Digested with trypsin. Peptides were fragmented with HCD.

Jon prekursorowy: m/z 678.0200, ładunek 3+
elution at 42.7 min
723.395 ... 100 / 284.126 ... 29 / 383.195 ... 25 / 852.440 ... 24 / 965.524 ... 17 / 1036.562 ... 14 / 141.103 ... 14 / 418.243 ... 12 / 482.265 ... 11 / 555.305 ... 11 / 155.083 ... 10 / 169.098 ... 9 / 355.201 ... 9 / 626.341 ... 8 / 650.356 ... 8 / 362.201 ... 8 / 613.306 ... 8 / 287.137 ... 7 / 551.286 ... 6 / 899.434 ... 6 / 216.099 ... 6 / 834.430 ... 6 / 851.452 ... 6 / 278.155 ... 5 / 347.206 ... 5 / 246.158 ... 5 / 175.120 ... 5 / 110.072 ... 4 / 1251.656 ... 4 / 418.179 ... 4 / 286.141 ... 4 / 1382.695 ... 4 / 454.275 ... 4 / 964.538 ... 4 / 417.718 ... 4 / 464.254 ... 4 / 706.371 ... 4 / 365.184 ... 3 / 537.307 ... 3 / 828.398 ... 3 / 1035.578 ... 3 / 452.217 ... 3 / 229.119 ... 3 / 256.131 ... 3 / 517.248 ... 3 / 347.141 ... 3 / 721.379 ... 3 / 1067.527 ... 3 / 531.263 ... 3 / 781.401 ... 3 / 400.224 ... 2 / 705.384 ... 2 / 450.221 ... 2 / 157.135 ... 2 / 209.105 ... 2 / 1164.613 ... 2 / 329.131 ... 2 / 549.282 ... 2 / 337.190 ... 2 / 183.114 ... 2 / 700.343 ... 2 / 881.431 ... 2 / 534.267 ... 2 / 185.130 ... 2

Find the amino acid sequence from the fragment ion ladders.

Precursor m/z 678.0200, charge 3+, neutral mass 2031.038 Da.

From a start of water plus a proton (19.018), the y ions read from the C-terminal end:
y1 175.120: +156.102 = R
y2 246.158: +71.038 = A
y3 347.206: +101.048 = T
y4 418.243: +71.037 = A
y5 555.305: +137.062 = H
y6 626.341: +71.036 = A
y7 723.395: +97.054 = P
y8 852.440: +129.045 = tentatively E
y9 965.524: +113.084 = L/I
y10 1036.562: +71.038 = A
y11 1164.613: +128.051 = Q
y12 1251.656: +87.043 = S
y13 1382.695: +131.039 = M
Beyond the last y ion, up to the whole peptide (MH+): 649.35 = an unresolved gap

Series: b; read from: N-terminus; start: a proton (1.007):
b2 169.098: +168.091 = a gap, perhaps A + P
b? 452.217: +283.119 = a gap, perhaps P + W
b? 551.286: +99.069 = V
b? 650.356: +99.070 = V
b? 781.401: +131.045 = M
b? 1067.527: +286.126 = an unresolved gap

The steps fix (168.091 Da)(283.119 Da)VVMSQAL(129.045 Da)PAHATAR, where a mass stands for residues that they leave open. Any L could be I.

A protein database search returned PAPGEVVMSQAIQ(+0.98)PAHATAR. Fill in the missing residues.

PA accounts for the 168.091 gap (calc. 168.090).
PGE accounts for the 283.119 gap (calc. 283.117).
Q(+0.98) accounts for the 129.045 gap (calc. 129.043).
The peptide's calculated mass is 2031.021 Da.

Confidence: confident, 98%
Assignments: H immonium (110.072); a2+ (141.103); PG internal (155.083); AI-CO internal (157.135); b2+ (169.098); y1+ (175.120); AI internal (185.130); AH internal (209.105); SQ internal (216.099); EV internal (229.119); y2+ (246.158); y5++ (278.155); PGE internal (284.126); GEV internal (286.141); SQA internal (287.137); MSQ-H2O internal (329.131); MSQ internal (347.141); y3+ (347.206); y7++ (362.201); PGEV internal (383.195); SQAI internal (400.224); y8-H2O++ (417.718); MSQA internal (418.179); y4+ (418.243); b5+ (452.217); PGEVV internal (482.265); PAHATA internal (549.282); b6+ (551.286); y5+ (555.305); PGEVVM internal (613.306); y6+ (626.341); b7+ (650.356); y7-H2O+ (705.384); y7-NH3+ (706.371); y7+ (723.395); b8+ (781.401); y8-H2O+ (834.430); y8+ (852.440); y9+ (965.524); y10+ (1036.562); b11+ (1067.527); y11+ (1164.613); y12+ (1251.656); y13+ (1382.695)